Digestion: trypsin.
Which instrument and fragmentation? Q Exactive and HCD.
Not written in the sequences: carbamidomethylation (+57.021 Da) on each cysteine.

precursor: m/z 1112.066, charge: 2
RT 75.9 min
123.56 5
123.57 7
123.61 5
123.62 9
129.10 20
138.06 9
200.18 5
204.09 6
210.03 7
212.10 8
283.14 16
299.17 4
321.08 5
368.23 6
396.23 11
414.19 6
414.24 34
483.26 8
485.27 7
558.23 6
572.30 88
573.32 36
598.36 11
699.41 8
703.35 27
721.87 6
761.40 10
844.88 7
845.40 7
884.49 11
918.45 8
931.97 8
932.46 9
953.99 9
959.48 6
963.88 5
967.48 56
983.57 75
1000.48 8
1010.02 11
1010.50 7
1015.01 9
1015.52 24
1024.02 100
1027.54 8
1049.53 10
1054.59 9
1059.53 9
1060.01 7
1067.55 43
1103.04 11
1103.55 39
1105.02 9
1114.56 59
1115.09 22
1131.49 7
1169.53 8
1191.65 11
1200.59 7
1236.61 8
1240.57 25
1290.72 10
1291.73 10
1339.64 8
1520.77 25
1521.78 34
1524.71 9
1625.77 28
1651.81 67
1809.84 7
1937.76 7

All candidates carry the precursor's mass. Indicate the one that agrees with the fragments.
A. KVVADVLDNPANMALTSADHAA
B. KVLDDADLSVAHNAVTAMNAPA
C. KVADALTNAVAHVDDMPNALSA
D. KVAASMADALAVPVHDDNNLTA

Answer: C
A count of matched b and y ions gives 1 for A, 2 for B, 22 for C and 1 for D.

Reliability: 99%
Marked peaks: 572.30: y6, 703.35: y7 +M, 1169.53: y11, 1240.57: y12 +A, 1339.64: y13 +V, 1524.71: y15 +NA, 1625.77: y16 +T, 414.24: b4, 485.27: b5 +A, 598.36: b6 +L, 699.41: b7 +T, 884.49: b9 +NA, 983.57: b10 +V, 1054.59: b11 +A, 1191.65: b12 +H, 1290.72: b13 +V, 1520.77: b15 +DD, 1651.81: b16 +M, 931.97: b18²⁺ +PN, 967.48: b19²⁺ +A, 1024.02: b20²⁺ +L, 1067.55: b21²⁺ +S, 396.23: b4-H2O, 1015.01: b20-H2O²⁺, 1015.52: b20-NH3²⁺, 200.18: a2, 1103.04: precursor-H2O²⁺, 1103.55: precursor-NH3²⁺, 212.10: int PN, 283.14: int PNA, 299.17: int NAL, 483.26: int PNALS, 1291.73: b13 isotope, 1521.78: b15 isotope